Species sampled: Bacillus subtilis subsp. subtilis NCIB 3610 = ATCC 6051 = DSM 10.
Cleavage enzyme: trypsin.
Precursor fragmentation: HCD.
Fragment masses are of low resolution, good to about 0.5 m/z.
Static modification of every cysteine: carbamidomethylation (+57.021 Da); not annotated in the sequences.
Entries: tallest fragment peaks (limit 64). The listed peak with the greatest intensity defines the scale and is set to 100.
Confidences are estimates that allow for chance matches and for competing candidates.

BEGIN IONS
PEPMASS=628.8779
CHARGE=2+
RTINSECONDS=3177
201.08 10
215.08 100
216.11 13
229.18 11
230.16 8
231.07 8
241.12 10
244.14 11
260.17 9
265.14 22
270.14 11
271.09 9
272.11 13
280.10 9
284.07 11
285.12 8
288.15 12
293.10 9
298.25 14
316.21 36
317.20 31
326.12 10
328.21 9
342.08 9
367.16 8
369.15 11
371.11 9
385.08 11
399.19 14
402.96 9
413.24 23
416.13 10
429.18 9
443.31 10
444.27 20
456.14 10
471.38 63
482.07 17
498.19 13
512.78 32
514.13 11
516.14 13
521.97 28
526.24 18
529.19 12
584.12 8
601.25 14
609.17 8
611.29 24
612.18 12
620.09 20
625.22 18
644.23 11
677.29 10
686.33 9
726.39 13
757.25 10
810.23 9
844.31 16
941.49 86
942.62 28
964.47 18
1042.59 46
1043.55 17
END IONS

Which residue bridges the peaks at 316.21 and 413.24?
Here the gap is 97.03, a match for proline (P) with its residue mass of 97.05.

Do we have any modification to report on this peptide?
No.

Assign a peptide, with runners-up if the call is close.
TLTPSLDLVGKI - 99%

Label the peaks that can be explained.
215.08 = b2+, 260.17 = y2+, 288.15 = a3+, 298.25 = b3-H2O+, 316.21 = b3+, 317.20 = y3+, 399.19 = y4-NH3+, 413.24 = b4+, 416.13 = y4+, 471.38 = y9++, 512.78 = y10-H2O++, 521.97 = y10++, 620.09 = precursor-H2O++, 941.49 = y9+, 942.62 = y9+ isotope, 1042.59 = y10+, 1043.55 = y10+ isotope